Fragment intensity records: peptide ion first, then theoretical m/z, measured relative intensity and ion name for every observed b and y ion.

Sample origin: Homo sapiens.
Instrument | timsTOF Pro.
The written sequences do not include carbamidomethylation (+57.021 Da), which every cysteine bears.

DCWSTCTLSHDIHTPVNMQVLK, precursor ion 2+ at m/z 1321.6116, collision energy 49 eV
(487.324) 55 (y4)
(810.255) 45 (b6)
(928.528) 100 (y8)
(1029.576) 23 (y9)
(1166.635) 23 (y10)
(1476.588) 23 (b12)

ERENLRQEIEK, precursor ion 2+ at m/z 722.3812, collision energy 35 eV
(276.155) 56 (y2)
(286.151) 18 (b2)
(415.194) 76 (b3)
(529.237) 100 (b4)
(642.321) 38 (b5)
(646.341) 93 (y5)
(798.422) 42 (b6)
(802.442) 75 (y6)
(926.480) 51 (b7)
(1158.611) 62 (y9)

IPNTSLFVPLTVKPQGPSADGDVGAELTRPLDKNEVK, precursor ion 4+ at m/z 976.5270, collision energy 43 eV
(375.224) 75 (y3)
(426.235) 17 (b4)
(617.362) 53 (y5)
(626.351) 78 (b6)
(754.448) 20 (b14^2+)
(773.419) 41 (b7)
(872.488) 69 (b8)
(892.481) 17 (y16^2+)
(978.505) 100 (y18^2+)
(1247.133) 97 (y24^2+)

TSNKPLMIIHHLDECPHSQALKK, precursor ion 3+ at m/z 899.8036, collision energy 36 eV
(303.130) 39 (b3)
(431.225) 20 (b4)
(459.329) 22 (y4)
(528.278) 19 (b5)
(568.318) 9 (b10^2+)
(599.306) 20 (y10^2+)
(636.848) 11 (b11^2+)
(674.420) 19 (y6)
(750.903) 64 (b13^2+)
(772.402) 8 (b7)
(781.891) 78 (y13^2+)
(811.478) 8 (y7)
(885.486) 36 (b8)
(895.440) 36 (b15^2+)
(906.962) 21 (y15^2+)
(998.570) 29 (b9)
(1012.496) 9 (b17^2+)
(1029.025) 57 (y17^2+)
(1068.562) 8 (y9)
(1134.093) 100 (y19^2+)
(1135.629) 21 (b10)
(1212.102) 12 (b21^2+)
(1276.149) 18 (b22^2+)
(1312.631) 45 (y11)
(1425.715) 9 (y12)

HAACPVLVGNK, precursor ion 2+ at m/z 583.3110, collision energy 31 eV
(209.103) 37 (b2)
(261.156) 51 (y2)
(280.140) 46 (b3)
(318.177) 32 (y3)
(417.246) 59 (y4)
(440.171) 100 (b4)
(530.330) 28 (y5)
(537.224) 7 (b5)
(636.292) 62 (b6)
(726.451) 57 (y7)
(749.376) 66 (b7)
(848.445) 64 (b8)
(886.482) 7 (y8)
(905.466) 30 (b9)
(957.519) 29 (y9)
(1019.509) 18 (b10)
(1028.556) 36 (y10)

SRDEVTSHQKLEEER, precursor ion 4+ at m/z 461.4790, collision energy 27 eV
(304.162) 42 (y2)
(344.667) 27 (b6^2+)
(359.167) 36 (b3)
(402.217) 25 (y6^2+)
(433.204) 31 (y3)
(488.210) 100 (b4)
(520.741) 32 (b9^2+)
(534.775) 28 (y8^2+)
(562.247) 60 (y4)
(578.291) 22 (y9^2+)
(584.789) 50 (b10^2+)
(587.278) 26 (b5)
(628.815) 25 (y10^2+)
(641.331) 13 (b11^2+)
(675.331) 42 (y5)
(678.349) 27 (y11^2+)
(742.871) 11 (y12^2+)
(775.358) 25 (b7)
(800.384) 6 (y13^2+)
(803.426) 26 (y6)
(931.484) 45 (y7)

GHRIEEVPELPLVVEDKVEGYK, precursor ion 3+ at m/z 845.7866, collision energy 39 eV
(310.176) 32 (y2)
(351.189) 22 (b3)
(361.683) 58 (b6^2+)
(362.205) 45 (y6^2+)
(367.198) 40 (y3)
(411.217) 35 (b7^2+)
(459.743) 70 (b8^2+)
(484.240) 63 (y8^2+)
(496.240) 23 (y4)
(524.265) 82 (b9^2+)
(533.774) 45 (y9^2+)
(580.807) 26 (b10^2+)
(583.309) 30 (y10^2+)
(593.315) 42 (b5)
(595.309) 42 (y5)
(629.333) 49 (b11^2+)
(639.851) 34 (y11^2+)
(685.875) 90 (b12^2+)
(688.377) 100 (y12^2+)
(722.358) 52 (b6)
(723.404) 20 (y6)
(735.409) 52 (b13^2+)
(744.919) 88 (y13^2+)
(784.943) 40 (b14^2+)
(821.426) 62 (b7)
(838.430) 35 (y7)
(849.465) 8 (b15^2+)
(857.967) 35 (y15^2+)
(906.978) 19 (b16^2+)
(907.501) 8 (y16^2+)
(967.473) 67 (y8)
(1020.560) 35 (b18^2+)
(1047.522) 38 (b9)
(1066.542) 72 (y9)
(1085.081) 10 (b19^2+)
(1113.592) 50 (b20^2+)
(1160.606) 64 (b10)
(1165.610) 52 (y10)
(1195.124) 9 (b21^2+)
(1278.694) 9 (y11)
(1375.747) 9 (y12)

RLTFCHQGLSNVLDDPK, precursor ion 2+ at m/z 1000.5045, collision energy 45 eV
(244.166) 23 (y2)
(359.193) 100 (y3)
(474.219) 23 (y4)
(587.304) 7 (y5)
(678.339) 5 (b5)
(686.372) 12 (y6)
(800.415) 15 (y7)
(815.398) 7 (b6)
(943.457) 13 (b7)
(1000.478) 31 (b8)
(1000.531) 44 (y9)
(1113.562) 5 (b9)
(1641.817) 27 (b14)

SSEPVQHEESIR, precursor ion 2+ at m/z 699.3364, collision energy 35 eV
(304.114) 57 (b3)
(375.235) 18 (y3)
(401.167) 87 (b4)
(500.235) 64 (b5)
(504.278) 47 (y4)
(633.320) 32 (y5)
(765.353) 71 (b7)
(770.379) 89 (y6)
(898.438) 13 (y7)
(997.506) 28 (y8)
(1023.438) 16 (b9)
(1094.559) 100 (y9)
(1110.470) 64 (b10)

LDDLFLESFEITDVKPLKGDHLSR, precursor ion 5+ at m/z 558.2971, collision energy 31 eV
(229.118) 9 (b2)
(344.145) 92 (b3)
(406.722) 35 (y7^2+)
(457.229) 24 (b4)
(463.264) 39 (y8^2+)
(511.791) 76 (y9^2+)
(512.294) 100 (y4)
(575.838) 44 (y10^2+)
(604.298) 39 (b5)
(625.372) 30 (y11^2+)
(627.321) 15 (y5)
(682.886) 52 (y12^2+)
(684.342) 59 (y6)
(717.382) 35 (b6)
(733.410) 18 (y13^2+)
(789.952) 40 (y14^2+)
(812.437) 16 (y7)
(854.473) 52 (y15^2+)
(925.521) 33 (y8)
(1022.574) 57 (y9)
(1036.045) 36 (y18^2+)
(1080.525) 24 (b9)
(1150.669) 9 (y10)